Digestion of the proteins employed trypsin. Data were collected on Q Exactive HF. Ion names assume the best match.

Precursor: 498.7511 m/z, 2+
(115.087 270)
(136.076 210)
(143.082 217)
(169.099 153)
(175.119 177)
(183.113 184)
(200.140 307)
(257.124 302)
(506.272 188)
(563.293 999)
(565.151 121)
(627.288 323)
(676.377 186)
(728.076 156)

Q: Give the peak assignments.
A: 563.29 (y5-CH4SO+), 627.29 (y5+), 257.12 (b3+), 115.09 (a2+), 143.08 (b2+), 506.27 (y4-CH4SO+), 676.38 (y6-CH4SO+), 175.12 (y1+)

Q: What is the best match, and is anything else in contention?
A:
- AANLGTFM[Oxidation]R (99%)

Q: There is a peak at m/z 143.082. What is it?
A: At m/z 143.082 the ion is b2+, which denotes the first 2 residues (AA), charge 1+.